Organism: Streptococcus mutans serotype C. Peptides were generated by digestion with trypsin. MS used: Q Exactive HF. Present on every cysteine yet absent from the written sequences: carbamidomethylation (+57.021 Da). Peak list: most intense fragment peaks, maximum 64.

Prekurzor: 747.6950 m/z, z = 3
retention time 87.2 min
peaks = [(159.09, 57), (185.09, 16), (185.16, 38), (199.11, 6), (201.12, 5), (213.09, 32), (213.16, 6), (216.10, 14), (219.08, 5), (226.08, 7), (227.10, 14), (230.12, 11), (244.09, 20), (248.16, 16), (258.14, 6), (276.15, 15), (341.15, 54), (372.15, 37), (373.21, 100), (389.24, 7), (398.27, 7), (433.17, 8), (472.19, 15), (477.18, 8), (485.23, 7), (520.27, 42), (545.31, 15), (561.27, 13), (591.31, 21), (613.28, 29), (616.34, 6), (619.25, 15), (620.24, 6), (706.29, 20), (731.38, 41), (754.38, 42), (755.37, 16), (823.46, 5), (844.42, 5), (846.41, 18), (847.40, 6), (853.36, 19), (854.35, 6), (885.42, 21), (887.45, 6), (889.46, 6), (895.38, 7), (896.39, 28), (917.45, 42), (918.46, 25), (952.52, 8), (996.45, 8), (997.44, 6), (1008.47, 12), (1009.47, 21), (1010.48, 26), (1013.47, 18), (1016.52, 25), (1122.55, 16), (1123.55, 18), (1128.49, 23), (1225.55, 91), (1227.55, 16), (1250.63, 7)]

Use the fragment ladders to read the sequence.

Precursor m/z = 747.6950, charge = 3+, neutral mass = 2240.063 Da.

y series from the C-terminal end, starting value H2O + H+ (19.018):
y2 276.15: +257.13 = a gap consistent with A + W, or E + K, or R + T
y3 373.21: +97.06 = P
y4 520.27: +147.06 = F
y5 591.31: +71.04 = A
y6 754.38: +163.07 = Y
y7 885.42: +131.04 = M
y8 1013.47: +128.05 = Q
y9 1128.49: +115.02 = D
y10 1225.55: +97.06 = P
Delta mass, final y ion to intact peptide (MH+): 1015.52 = an unread stretch

b ions, from the N-terminus, starting at a proton (1.007):
b? 398.27: +397.26 = an unread stretch
b? 545.31: +147.04 = M(+15.99)
b? 616.34: +71.03 = A
b? 731.38: +115.04 = D
b? 917.45: +186.07 = W
b? 1016.52: +99.07 = V

From these steps alone: <gap 397.26>M(ox)ADWVPDQMYAFP<gap 257.13>.

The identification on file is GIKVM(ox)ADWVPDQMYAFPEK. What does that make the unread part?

The gap of 397.26 is GIKV, calculated 397.269.
The gap of 257.13 is EK, calculated 257.138.
Calculated mass 2240.065 Da; observed 2240.063 Da.

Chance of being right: 0.99
Labelled peaks: 373.21 [y(3)], 1225.55 [y(10)], 159.09 [imm W], 341.15 [PDQ internal], 917.45 [b(8)], 520.27 [y(4)], 754.38 [y(6)], 731.38 [b(7)], 213.09 [PD internal], 613.28 [y(10)++], 1016.52 [b(9)], 1128.49 [y(9)], 591.31 [y(5)], 885.42 [y(7)], 706.29 [PDQMYA internal], 1013.47 [y(8)], 185.09 [PD-CO internal], 472.19 [PDQM internal], 545.31 [b(5)], 276.15 [y(2)], 227.10 [PE internal], 433.17 [VM(ox)AD internal], 952.52 [b(9)-CH4SO], 996.45 [y(8)-NH3], 398.27 [b(4)], 616.34 [b(6)], 199.11 [PE-CO internal], 889.46 [a(8)], 258.14 [y(2)-H2O], 219.08 [M(ox)A internal]
Another precursor seems to contribute: NEQLIDMMELEK (2+), giving 244.09 [b(2)], 372.15 [b(3)], 389.24 [y(3)], 485.23 [b(4)], 895.38 [y(7)], 1008.47 [y(8)]